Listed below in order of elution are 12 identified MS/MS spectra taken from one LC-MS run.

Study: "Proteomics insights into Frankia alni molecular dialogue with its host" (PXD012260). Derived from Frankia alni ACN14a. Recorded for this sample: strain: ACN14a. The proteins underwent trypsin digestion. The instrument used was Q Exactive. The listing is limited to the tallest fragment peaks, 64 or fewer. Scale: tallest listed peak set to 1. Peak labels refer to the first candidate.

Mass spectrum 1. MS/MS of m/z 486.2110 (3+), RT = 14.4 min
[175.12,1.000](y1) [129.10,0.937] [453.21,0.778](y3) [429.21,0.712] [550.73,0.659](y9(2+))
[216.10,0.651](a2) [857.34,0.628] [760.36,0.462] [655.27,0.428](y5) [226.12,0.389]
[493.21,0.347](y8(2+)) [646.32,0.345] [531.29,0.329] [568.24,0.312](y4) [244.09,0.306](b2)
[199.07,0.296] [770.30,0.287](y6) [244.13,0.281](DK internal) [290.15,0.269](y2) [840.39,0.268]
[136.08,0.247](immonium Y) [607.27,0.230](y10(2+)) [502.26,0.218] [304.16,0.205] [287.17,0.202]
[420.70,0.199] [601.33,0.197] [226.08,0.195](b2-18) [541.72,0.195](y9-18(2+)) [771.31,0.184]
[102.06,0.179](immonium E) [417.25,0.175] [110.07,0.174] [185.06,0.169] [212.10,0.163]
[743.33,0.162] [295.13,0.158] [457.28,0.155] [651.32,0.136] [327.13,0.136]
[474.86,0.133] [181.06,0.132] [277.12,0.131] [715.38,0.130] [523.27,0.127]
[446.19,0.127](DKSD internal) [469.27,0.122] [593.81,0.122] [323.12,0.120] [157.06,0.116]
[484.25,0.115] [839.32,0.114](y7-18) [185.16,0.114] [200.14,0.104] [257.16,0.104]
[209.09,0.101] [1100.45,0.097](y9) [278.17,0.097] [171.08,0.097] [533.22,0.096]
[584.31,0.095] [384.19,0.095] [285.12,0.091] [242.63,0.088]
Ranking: {"NEIDKSDSDYDR": 0.99}
Likely also present: AKSQSVPNDNIER, 3+, precursor 486.58. Ions: 200.14: b2; 287.17: b3; 304.16: y2; 417.25: y3; 502.26: b5; 531.29: y4; 601.33: b6; 646.32: y5; 760.36: y6

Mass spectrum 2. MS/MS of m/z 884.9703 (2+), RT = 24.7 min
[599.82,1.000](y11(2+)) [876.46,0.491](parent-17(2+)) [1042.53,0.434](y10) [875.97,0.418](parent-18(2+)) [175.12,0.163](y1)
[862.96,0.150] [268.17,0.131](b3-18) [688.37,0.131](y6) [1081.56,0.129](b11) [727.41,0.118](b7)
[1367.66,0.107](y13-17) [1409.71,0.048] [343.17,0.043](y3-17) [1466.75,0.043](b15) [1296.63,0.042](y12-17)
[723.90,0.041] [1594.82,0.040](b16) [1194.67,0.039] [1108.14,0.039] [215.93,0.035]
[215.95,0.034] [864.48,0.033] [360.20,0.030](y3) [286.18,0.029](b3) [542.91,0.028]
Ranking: {"LTAVADRPAGELSQGQR": 0.90}

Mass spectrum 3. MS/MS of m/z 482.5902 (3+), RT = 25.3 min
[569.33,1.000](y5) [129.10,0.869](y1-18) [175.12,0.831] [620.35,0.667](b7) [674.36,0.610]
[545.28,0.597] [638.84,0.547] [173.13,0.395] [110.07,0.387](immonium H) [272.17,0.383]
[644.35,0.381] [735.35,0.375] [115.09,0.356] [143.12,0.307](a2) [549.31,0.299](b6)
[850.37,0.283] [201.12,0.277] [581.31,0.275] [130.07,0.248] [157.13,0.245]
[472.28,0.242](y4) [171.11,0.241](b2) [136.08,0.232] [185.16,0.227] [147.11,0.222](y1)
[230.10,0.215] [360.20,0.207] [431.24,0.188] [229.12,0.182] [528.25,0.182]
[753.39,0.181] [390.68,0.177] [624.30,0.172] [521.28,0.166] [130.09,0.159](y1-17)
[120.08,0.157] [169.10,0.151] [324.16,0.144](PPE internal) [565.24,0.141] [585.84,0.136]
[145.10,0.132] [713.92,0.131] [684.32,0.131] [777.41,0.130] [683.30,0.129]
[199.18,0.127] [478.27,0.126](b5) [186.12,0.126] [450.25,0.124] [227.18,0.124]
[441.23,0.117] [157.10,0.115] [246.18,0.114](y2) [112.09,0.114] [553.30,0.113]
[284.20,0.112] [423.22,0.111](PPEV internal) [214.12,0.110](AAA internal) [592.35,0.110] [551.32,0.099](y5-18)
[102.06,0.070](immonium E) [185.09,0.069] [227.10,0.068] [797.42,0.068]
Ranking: {"VAVHAAAPC[Carbamidomethyl]PPEVK": 0.99}

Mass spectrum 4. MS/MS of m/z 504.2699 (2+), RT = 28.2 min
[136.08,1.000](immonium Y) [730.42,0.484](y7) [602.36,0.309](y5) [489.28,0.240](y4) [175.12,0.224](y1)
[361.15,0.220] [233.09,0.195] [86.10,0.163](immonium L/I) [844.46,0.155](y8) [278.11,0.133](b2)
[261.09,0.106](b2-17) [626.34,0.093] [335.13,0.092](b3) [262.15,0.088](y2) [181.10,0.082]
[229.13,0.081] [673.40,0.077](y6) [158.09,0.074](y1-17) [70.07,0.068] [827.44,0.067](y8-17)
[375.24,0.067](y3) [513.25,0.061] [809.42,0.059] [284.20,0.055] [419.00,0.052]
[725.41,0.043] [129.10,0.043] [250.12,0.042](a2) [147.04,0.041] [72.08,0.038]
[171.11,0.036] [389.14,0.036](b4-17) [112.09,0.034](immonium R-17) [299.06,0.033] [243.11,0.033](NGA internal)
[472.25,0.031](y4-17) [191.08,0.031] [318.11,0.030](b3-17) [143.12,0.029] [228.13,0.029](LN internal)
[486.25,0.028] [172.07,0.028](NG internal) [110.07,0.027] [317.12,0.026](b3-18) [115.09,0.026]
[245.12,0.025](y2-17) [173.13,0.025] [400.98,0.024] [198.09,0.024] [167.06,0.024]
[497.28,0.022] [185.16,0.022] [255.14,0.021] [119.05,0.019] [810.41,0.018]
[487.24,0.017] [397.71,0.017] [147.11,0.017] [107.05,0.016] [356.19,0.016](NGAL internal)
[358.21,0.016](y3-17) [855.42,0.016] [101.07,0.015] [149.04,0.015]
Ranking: {"YNGALNISR": 0.90}

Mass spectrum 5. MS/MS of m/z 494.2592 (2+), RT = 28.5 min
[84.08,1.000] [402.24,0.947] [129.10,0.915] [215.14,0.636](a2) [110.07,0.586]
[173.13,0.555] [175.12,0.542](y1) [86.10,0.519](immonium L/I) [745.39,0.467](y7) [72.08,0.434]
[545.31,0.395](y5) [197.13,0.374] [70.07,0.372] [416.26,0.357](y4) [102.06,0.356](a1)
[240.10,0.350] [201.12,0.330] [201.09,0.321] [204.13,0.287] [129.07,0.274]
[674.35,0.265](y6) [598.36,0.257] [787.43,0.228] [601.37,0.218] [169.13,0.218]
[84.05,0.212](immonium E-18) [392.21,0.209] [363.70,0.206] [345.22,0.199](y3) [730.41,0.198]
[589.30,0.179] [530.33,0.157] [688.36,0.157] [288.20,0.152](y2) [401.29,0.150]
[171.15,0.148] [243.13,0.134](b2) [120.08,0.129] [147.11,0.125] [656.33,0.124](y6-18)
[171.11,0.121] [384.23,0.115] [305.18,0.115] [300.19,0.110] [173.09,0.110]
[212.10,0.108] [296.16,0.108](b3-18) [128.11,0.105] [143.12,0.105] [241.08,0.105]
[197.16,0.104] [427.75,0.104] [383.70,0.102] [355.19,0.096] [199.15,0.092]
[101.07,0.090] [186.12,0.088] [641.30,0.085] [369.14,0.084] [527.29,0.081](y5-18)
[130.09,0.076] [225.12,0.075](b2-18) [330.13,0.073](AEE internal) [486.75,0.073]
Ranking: {"ELAEEAGLR": 0.99}
Likely also present: TVVVAVEDR, 2+, precursor 494.28. Ions: 201.12: b2; 300.19: b3; 589.30: y5; 688.36: y6; 787.43: y7

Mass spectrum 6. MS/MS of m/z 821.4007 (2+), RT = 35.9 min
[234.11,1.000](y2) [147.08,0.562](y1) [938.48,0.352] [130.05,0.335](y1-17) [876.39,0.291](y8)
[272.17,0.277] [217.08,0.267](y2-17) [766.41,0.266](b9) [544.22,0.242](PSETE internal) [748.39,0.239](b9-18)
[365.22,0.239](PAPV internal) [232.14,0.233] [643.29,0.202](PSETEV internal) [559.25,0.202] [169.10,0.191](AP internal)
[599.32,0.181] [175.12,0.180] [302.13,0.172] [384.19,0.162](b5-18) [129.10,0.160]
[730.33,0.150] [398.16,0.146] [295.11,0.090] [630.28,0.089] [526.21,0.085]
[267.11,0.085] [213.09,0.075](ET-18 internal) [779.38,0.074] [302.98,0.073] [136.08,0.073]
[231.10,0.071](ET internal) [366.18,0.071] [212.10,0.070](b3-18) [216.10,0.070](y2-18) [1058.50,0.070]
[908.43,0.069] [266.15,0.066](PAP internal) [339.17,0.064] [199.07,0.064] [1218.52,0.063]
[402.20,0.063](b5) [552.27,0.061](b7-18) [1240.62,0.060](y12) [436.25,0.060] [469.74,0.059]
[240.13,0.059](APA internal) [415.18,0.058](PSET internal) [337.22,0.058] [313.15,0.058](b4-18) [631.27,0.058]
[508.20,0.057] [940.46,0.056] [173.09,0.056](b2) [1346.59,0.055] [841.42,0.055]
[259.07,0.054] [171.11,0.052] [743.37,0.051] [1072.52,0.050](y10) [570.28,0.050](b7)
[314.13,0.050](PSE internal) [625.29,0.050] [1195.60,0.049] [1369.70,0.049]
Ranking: {"ATGTAPAPVPSETEVSQ": 0.90}

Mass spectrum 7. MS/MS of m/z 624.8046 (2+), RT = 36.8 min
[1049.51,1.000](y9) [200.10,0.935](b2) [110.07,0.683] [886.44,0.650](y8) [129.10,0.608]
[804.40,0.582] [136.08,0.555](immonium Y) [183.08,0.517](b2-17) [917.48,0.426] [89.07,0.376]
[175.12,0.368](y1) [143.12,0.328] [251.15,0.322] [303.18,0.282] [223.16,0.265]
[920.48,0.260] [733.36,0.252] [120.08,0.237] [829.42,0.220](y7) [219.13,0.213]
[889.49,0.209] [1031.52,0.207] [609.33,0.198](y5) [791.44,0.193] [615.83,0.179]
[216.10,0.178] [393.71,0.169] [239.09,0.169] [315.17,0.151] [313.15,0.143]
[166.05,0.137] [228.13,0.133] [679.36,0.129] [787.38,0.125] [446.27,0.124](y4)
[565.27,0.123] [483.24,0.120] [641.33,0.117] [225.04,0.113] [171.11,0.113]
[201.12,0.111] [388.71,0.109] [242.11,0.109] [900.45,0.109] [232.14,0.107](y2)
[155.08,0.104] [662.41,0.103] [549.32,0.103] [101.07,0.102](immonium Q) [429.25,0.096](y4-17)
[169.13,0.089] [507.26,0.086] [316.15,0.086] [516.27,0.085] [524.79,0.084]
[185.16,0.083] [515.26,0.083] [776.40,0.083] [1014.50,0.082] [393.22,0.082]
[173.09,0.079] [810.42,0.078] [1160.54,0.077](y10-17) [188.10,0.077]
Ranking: {"AQYGGYYTLGR": 0.99}

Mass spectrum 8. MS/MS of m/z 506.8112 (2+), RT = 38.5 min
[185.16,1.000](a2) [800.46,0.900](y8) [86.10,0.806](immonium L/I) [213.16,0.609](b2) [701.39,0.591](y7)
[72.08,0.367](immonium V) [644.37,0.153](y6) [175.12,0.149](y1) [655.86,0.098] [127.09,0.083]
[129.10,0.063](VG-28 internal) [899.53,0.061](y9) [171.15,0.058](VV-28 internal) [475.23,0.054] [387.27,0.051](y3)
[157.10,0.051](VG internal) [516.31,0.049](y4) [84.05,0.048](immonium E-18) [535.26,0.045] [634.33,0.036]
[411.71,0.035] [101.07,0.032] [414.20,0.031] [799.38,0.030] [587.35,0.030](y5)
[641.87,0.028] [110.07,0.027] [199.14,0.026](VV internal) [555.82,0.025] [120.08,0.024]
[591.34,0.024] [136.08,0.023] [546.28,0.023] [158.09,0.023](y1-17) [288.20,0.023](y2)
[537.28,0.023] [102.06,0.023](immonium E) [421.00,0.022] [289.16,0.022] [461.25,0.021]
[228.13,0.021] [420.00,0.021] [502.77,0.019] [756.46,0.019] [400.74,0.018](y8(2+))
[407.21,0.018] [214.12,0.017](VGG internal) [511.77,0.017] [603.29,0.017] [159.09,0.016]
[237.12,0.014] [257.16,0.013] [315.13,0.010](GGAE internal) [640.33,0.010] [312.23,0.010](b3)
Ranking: {"IVVGGAEVLR": 0.99}

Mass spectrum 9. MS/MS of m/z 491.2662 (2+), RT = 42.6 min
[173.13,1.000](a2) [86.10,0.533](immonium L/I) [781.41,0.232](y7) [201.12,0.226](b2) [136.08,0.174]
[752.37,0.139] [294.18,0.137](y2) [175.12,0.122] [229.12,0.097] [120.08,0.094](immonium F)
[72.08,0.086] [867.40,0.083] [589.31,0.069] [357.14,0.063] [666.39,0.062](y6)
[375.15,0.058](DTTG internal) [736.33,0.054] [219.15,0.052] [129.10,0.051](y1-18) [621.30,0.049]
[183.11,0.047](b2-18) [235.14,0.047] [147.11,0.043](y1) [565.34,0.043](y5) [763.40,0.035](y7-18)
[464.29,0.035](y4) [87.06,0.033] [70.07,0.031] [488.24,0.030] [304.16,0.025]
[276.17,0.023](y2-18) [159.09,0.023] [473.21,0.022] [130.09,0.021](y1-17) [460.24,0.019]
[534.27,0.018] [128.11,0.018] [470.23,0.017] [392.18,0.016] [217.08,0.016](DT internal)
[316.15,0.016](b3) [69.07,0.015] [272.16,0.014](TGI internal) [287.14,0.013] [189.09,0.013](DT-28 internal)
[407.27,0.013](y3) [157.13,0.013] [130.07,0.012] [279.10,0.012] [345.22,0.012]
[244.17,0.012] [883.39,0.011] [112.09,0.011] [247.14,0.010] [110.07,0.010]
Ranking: {"SLDTTGIFK": 0.99}
Likely also present: IDYVWER, 2+, precursor 490.75. Ions: 175.12: y1; 229.12: b2; 304.16: y2; 392.18: b3; 589.31: y4; 752.37: y5; 867.40: y6

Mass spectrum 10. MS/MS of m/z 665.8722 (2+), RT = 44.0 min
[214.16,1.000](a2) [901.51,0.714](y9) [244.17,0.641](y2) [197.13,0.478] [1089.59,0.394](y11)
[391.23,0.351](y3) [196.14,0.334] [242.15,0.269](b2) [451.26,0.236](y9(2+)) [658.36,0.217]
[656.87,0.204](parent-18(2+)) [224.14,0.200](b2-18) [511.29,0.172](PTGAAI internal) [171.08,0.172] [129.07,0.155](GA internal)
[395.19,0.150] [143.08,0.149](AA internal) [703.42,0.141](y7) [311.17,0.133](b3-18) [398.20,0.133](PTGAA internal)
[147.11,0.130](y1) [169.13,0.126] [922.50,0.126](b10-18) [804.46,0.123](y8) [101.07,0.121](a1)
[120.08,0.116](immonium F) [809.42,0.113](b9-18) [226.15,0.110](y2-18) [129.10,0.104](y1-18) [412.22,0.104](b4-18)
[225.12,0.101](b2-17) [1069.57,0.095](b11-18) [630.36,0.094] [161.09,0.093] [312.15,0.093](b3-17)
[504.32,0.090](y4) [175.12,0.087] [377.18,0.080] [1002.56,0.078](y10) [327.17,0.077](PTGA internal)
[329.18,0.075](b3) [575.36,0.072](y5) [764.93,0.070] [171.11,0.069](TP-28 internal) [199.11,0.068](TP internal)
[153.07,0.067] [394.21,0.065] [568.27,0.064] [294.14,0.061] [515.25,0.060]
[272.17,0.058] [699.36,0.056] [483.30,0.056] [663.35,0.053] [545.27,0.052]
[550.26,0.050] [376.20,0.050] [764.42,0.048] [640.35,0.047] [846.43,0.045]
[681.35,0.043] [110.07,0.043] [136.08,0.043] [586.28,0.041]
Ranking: {"QISTPTGAAIFPK": 0.99}

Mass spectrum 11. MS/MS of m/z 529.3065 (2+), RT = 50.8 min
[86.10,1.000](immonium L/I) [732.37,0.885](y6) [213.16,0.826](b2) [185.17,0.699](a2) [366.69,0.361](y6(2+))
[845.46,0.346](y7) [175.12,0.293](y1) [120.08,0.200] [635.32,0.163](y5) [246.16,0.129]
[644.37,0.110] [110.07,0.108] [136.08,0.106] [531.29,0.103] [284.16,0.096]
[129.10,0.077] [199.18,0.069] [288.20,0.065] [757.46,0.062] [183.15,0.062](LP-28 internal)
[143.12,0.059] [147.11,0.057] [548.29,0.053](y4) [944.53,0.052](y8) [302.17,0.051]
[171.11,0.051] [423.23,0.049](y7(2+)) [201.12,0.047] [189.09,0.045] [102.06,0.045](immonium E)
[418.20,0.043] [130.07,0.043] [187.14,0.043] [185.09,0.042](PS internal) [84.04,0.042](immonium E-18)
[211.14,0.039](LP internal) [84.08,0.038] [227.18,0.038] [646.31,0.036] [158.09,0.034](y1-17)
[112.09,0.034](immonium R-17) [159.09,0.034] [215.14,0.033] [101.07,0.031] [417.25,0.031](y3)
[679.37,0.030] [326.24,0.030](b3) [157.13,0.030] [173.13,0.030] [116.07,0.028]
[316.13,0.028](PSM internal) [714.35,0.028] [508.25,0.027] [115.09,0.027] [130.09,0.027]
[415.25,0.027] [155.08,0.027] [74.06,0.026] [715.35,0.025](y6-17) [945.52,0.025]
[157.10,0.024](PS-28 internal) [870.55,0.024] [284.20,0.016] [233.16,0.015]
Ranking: {"IVLPSMLER": 0.99}
Likely also present: TSLLILGDAR, 2+, precursor 529.81. Ions: 189.09: b2; 246.16: y2; 302.17: b3; 415.25: b4; 418.20: y4; 531.29: y5; 644.37: y6; 870.55: y8

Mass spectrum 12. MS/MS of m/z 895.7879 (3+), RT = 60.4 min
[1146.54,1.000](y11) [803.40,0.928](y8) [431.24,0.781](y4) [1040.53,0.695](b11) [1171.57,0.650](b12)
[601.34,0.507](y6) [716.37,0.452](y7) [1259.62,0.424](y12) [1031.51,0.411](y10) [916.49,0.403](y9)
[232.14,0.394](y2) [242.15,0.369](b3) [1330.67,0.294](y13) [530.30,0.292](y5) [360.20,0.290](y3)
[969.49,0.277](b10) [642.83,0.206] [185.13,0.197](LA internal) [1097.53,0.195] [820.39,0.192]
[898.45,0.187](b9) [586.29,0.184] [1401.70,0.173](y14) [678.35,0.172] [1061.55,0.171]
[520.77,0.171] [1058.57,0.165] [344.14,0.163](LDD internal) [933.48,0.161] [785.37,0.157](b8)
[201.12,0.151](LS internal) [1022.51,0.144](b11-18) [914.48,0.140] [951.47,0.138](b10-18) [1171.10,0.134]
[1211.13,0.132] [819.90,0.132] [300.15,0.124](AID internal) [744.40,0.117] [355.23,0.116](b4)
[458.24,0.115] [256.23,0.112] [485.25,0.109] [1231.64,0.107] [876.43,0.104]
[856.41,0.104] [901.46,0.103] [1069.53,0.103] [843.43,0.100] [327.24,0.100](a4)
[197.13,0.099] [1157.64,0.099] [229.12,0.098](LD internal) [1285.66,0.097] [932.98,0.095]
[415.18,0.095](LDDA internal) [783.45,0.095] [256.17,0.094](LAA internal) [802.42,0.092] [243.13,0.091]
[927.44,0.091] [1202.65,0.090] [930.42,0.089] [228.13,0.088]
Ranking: {"AGLLDDAELAAMLAAIDDLSDAVAQGR": 0.99}